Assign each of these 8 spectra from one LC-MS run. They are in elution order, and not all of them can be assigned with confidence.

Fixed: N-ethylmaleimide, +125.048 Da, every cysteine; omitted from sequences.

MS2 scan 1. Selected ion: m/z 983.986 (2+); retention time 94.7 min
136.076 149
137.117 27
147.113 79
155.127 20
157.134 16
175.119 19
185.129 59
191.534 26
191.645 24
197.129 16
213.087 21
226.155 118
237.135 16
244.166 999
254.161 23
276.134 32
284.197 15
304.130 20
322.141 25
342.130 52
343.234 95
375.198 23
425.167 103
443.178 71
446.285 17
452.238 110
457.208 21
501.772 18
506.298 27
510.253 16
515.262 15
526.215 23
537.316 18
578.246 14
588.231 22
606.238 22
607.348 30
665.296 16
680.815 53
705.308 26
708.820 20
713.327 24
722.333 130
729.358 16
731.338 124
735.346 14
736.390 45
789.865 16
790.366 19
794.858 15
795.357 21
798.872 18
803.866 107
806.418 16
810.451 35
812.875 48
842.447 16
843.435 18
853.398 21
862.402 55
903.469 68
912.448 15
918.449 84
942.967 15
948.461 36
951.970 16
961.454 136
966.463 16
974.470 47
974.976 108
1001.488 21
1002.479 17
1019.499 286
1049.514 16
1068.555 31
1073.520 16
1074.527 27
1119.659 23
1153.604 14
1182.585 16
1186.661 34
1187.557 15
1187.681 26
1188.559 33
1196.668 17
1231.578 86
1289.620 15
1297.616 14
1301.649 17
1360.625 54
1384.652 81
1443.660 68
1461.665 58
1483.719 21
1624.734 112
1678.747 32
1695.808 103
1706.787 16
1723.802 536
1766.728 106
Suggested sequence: unidentified

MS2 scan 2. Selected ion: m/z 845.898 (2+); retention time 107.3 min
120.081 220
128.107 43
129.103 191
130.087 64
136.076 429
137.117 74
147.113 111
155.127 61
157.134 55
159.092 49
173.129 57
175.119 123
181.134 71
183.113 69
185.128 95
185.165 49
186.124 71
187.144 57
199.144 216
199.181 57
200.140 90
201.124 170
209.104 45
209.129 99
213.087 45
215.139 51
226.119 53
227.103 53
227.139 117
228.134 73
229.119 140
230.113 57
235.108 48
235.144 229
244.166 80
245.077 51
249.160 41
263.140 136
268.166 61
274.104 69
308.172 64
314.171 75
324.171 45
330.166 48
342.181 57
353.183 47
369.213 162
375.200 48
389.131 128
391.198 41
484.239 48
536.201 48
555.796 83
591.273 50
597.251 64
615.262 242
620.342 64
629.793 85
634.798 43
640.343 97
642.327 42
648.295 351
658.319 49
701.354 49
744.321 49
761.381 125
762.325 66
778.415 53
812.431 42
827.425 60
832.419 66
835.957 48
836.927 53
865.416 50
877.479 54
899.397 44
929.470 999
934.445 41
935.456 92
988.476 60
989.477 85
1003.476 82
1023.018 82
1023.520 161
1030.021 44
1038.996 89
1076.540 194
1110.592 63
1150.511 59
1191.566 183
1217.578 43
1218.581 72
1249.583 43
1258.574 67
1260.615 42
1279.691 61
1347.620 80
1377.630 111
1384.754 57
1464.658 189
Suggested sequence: (ac)-ALSGEDFPALGSEAER
Probability: 75%
Other candidates: nothing close
Peak assignments: 120.081: imm(F) | 175.119: y(1) | 199.144: a(2) | 209.129: b(2)-H2O | 227.139: b(2) | 274.104: internal SGE | 314.171: b(3) | 353.183: b(4)-H2O | 375.200: y(3) | 389.131: internal SGED | 591.273: y(5) | 597.251: b(6)-H2O | 615.262: b(6) | 648.295: y(6) | 744.321: b(7)-H2O | 761.381: y(7) | 762.325: b(7) | 832.419: y(8) | 929.470: y(9) | 1076.540: y(10) | 1191.566: y(11) | 1377.630: y(13) | 1464.658: y(14)

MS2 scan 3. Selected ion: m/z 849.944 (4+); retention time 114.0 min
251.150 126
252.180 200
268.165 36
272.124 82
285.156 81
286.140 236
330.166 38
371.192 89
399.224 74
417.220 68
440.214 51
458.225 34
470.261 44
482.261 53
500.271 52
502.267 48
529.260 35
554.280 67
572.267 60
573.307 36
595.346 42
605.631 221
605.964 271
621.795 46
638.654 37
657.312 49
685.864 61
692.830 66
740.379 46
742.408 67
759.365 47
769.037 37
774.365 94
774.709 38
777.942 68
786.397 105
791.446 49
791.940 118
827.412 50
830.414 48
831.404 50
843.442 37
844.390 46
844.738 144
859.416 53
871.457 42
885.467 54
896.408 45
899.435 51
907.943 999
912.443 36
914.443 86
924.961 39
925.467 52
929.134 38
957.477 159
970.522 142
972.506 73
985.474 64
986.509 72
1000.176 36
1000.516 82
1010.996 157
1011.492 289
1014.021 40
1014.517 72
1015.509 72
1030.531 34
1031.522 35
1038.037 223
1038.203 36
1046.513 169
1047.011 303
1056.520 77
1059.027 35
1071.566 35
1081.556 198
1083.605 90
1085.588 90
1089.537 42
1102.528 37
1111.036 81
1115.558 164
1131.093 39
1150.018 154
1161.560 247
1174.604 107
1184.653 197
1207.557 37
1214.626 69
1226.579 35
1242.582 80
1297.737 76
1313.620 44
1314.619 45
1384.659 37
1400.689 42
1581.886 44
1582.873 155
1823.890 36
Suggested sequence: GQ(deam)VITIDKDGKDVIVPGLYAAGEAASSSVHGANR
Probability: 95%
Other candidates: nothing close
Matched intensity: 47%
Peak assignments: 268.165: internal PGL | 272.124: internal EAA | 286.140: b(3) | 330.166: internal TID | 399.224: b(4) | 417.220: y(4) | 482.261: b(5)-H2O | 500.271: b(5) | 502.267: internal PGLYA | 554.280: y(5) | 573.307: internal PGLYAA | 595.346: b(6)-H2O | 605.631: y(19)^3+ | 605.964: y(19)^3+ M+1 | 621.795: y(13)^2+ | 638.654: y(20)^3+ | 657.312: y(14)^2+ | 685.864: b(13)^2+ | 692.830: y(15)^2+ | 740.379: y(7) | 742.408: b(14)^2+ | 774.365: y(16)^2+ | 791.940: b(15)^2+ | 827.412: y(8) | 859.416: y(18)^2+ | 899.435: y(19)-NH3^2+ | 907.943: y(19)^2+ | 914.443: y(9) | 957.477: y(20)^2+ | 985.474: y(10) | 1000.176: y(30)^3+ | 1000.516: y(30)^3+ M+1 | 1011.492: b(10)-NH3 | 1014.021: y(21)^2+ | 1014.517: y(21)^2+ M+1 | 1056.520: y(11) | 1242.582: y(13) | 1313.620: y(14) | 1314.619: y(14) M+1 | 1384.659: y(15) | 1582.873: b(15)

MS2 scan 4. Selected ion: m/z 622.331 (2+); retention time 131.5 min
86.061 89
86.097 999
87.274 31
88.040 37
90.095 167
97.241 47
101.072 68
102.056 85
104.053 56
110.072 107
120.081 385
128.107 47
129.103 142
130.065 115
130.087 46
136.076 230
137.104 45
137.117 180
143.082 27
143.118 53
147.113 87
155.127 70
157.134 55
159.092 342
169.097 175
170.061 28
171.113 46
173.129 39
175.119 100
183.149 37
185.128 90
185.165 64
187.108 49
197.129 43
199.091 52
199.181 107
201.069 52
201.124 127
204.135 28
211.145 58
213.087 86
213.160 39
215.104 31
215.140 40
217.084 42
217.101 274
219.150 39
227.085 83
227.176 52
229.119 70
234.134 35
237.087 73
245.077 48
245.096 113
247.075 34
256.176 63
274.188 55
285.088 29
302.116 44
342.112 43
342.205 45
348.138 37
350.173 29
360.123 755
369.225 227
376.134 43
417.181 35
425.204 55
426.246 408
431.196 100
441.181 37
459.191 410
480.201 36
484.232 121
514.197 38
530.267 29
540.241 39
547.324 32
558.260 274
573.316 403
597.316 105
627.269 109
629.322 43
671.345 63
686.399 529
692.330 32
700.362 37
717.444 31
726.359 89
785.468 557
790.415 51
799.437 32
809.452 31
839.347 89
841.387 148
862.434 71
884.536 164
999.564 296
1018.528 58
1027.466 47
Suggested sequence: (+26)-AM(ox)DVVLFGPPR
Probability: 90%
Other candidates: nothing close
Matched intensity: 56%
Peak assignments: 86.097: imm(L/I) | 88.040: imm(D) | 104.053: imm(M) | 120.081: imm(F) | 175.119: y(1) | 185.165: internal VL-CO | 187.108: internal DV-CO | 213.160: internal VL | 215.104: internal DV | 217.101: a(2) | 227.085: b(2)-H2O | 245.096: b(2) | 342.112: b(3)-H2O | 360.123: b(3) | 369.225: y(3) | 426.246: y(4) | 431.196: a(4) | 441.181: b(4)-H2O | 459.191: b(4) | 530.267: a(5) | 558.260: b(5) | 573.316: y(5) | 671.345: b(6) | 686.399: y(6) | 785.468: y(7) | 884.536: y(8) | 999.564: y(9)

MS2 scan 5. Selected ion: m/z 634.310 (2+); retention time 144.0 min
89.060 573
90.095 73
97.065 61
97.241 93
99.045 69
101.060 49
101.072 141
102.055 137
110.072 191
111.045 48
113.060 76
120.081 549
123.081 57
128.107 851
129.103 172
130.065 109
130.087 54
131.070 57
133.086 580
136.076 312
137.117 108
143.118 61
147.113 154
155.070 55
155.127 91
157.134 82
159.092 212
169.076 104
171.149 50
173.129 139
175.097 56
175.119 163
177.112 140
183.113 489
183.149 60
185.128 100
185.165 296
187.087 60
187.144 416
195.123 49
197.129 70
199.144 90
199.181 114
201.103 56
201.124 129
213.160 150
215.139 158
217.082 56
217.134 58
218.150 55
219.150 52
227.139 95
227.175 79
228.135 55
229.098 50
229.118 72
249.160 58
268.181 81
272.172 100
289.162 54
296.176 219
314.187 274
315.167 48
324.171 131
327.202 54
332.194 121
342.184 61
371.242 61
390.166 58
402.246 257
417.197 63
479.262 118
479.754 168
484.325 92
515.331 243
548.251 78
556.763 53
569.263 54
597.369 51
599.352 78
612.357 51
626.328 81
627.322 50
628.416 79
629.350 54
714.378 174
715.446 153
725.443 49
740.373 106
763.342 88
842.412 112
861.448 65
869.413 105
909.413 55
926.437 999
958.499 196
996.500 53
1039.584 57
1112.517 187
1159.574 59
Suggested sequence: (ac)-LWGENFFNAK
Probability: 80%
Other candidates: nothing close
Peak assignments: 102.055: imm(E) | 120.081: imm(F) | 128.107: a(1) | 129.103: y(1)-H2O | 130.087: y(1)-NH3 | 147.113: y(1) | 159.092: imm(W) | 201.124: y(2)-NH3 | 218.150: y(2) | 314.187: a(2) | 315.167: y(3)-NH3 | 324.171: b(2)-H2O | 332.194: y(3) | 342.184: b(2) | 479.262: y(4) | 548.251: y(9)-NH3^2+ | 556.763: y(9)^2+ | 626.328: y(5) | 740.373: y(6) | 869.413: y(7) | 909.413: y(8)-NH3 | 926.437: y(8) | 1112.517: y(9)

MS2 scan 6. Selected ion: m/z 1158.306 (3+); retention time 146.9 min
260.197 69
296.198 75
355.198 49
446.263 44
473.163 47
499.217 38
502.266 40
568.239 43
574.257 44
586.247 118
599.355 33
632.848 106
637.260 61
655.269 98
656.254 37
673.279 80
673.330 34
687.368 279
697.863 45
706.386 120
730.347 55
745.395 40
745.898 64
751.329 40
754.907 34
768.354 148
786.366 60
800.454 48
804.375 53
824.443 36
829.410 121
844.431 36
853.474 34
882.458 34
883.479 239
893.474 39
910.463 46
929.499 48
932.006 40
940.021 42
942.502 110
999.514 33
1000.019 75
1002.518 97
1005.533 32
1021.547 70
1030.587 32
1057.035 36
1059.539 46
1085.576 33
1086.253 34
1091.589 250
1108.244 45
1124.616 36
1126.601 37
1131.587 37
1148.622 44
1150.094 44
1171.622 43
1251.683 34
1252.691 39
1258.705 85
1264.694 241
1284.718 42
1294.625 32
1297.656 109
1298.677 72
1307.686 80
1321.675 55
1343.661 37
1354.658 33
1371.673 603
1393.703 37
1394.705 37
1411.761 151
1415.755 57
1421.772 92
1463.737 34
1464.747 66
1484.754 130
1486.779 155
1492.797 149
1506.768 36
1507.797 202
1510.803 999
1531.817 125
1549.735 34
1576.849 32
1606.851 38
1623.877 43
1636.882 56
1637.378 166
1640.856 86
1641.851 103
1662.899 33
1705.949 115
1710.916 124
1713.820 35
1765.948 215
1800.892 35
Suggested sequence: VVPLPTEEELKANTAIPSAVFPSDHVALVADLK via the M+2 peak
Probability: 90%
Other candidates: nothing close
Matched intensity: 26%
Peak assignments: 260.197: y(2) | 296.198: b(3) | 355.198: internal PSAV | 446.263: y(4) | 502.266: internal PSAVF | 632.848: y(12)^2+ | 697.863: y(13)-NH3^2+ | 706.386: y(13)^2+ | 853.474: b(16)^2+ | 883.479: y(17)^2+ | 940.021: y(18)^2+ | 1091.589: y(31)^3+ | 1124.616: y(32)^3+ | 1264.694: y(12) | 1411.761: y(13) | 1531.817: y(29)^2+ | 1636.882: y(31)^2+ | 1637.378: y(31)^2+ M+1 | 1662.899: b(32)^2+ | 1705.949: b(16) | 1765.948: y(17)

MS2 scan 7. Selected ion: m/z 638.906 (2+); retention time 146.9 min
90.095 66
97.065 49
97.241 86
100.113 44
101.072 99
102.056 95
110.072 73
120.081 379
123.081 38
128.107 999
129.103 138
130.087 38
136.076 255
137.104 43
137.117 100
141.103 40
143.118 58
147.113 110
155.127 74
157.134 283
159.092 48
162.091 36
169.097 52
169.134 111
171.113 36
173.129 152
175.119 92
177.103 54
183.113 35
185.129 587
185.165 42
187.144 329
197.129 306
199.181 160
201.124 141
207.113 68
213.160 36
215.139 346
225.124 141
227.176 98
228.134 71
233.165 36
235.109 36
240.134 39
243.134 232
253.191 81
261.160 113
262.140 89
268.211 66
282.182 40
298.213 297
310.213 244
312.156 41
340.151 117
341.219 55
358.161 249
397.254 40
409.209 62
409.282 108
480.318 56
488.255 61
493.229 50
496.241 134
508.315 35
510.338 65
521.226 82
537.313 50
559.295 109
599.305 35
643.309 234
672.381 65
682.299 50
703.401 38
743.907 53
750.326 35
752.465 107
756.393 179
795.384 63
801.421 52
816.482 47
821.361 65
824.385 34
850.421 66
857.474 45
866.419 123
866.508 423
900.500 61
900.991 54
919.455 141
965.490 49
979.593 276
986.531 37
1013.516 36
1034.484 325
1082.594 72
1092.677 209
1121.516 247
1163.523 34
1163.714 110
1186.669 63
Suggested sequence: IALLNIELELK(+8)
Probability: 99%
Other candidates: nothing close
Matched intensity: 23%
Peak assignments: 102.056: imm(E) | 137.117: y(1)-H2O | 155.127: y(1) | 157.134: a(2) | 185.129: b(2) | 268.211: y(2) | 298.213: b(3) | 341.219: internal LLN | 397.254: y(3) | 508.315: b(5)-NH3 | 510.338: y(4) | 752.465: y(6) | 866.508: y(7) | 979.593: y(8) | 1092.677: y(9) | 1163.714: y(10)

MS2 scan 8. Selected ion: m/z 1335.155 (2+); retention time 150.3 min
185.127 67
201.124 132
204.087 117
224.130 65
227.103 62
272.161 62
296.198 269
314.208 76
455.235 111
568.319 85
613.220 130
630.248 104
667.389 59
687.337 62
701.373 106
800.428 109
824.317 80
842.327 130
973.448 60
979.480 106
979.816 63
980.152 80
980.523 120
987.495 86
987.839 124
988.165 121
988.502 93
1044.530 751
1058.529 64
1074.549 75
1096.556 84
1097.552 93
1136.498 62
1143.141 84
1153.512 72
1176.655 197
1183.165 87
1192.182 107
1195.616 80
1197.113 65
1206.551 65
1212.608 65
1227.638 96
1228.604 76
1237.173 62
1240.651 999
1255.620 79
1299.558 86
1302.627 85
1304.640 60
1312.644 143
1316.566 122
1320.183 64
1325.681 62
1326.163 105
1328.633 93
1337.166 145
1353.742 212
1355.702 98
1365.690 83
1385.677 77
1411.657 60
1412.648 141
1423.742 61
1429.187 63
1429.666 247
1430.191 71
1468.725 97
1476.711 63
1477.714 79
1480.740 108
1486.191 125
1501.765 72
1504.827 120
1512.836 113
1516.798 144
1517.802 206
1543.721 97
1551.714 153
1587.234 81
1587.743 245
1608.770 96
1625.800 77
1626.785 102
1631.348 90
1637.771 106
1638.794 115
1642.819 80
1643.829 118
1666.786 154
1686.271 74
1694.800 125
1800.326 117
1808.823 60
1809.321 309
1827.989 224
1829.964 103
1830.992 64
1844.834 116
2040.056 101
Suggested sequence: QANSDNPDPTLYIPVPM(ox)VGFNDLK(+8)
Probability: 90%
Other candidates: nothing close
Matched intensity: 39%
Peak assignments: 613.220: b(6)-NH3 | 630.248: b(6) | 687.337: internal PDPTLY | 701.373: y(6) | 800.428: y(7) | 824.317: b(8)-H2O | 842.327: b(8) | 1044.530: y(9) | 1136.498: b(11)-NH3 | 1153.512: b(11) | 1176.655: y(11)-CH4SO | 1240.651: y(11) | 1299.558: b(12)-NH3 | 1316.566: b(12) | 1326.163: p-H2O^2+ | 1353.742: y(12) | 1411.657: b(13)-H2O | 1412.648: b(13)-NH3 | 1429.666: b(13) | 1516.798: y(13) | 1517.802: y(13) M+1 | 1608.770: b(15)-NH3 | 1625.800: b(15) | 1827.989: y(16) | 2040.056: y(18)

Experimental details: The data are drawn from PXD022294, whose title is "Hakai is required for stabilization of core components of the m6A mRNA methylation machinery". The sample is from Drosophila melanogaster. The sample: strain: S2R+; material: cells; silac mix: Hakai knockdown (heavy) vs lacZ control knockdown (light), forward. Protease: trypsin. MS instrument: Q Exactive Plus | fragmentation: HCD.